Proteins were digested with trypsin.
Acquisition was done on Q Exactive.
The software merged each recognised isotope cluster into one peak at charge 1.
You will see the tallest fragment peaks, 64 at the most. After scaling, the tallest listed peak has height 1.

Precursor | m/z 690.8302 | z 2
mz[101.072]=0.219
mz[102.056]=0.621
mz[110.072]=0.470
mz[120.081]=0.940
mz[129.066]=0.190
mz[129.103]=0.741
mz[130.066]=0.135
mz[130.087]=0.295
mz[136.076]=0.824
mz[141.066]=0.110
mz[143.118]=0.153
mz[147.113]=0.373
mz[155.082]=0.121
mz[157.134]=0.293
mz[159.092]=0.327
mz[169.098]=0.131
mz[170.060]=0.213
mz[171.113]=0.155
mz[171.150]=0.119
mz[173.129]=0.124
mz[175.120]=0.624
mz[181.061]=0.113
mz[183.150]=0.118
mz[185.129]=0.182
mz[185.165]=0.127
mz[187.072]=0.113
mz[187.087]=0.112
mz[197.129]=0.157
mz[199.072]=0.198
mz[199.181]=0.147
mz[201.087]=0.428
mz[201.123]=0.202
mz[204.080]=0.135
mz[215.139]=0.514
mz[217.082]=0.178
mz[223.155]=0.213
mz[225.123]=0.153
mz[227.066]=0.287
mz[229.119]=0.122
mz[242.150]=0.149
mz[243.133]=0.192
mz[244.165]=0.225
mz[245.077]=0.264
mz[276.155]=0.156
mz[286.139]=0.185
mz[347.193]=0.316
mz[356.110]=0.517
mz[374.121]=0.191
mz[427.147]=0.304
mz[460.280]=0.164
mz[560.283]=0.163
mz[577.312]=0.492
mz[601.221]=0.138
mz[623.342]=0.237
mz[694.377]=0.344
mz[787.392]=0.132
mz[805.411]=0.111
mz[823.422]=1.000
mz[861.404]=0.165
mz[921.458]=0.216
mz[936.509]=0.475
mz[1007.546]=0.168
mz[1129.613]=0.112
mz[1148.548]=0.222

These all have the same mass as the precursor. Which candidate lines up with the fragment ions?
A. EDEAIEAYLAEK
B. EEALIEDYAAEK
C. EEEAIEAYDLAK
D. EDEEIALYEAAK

Answer: A

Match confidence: 99%
Interpreted peaks: a1 = 102.056, y1-H2O = 129.103, y1-NH3 = 130.087, Y immonium = 136.076, y1 = 147.113, AI-CO internal = 157.134, AI internal = 185.129, EA internal = 201.087, IE-CO internal = 215.139, a2 = 217.082, IE-H2O internal = 225.123, b2-H2O = 227.066, IE internal = 243.133, b2 = 245.077, y2 = 276.155, y3 = 347.193, b3-H2O = 356.110, b3 = 374.121, b4-H2O = 427.147, y4 = 460.280, y10-NH3++ = 560.283, y5 = 623.342, y6 = 694.377, y7-H2O = 805.411, y7 = 823.422, y8 = 936.509, y9 = 1007.546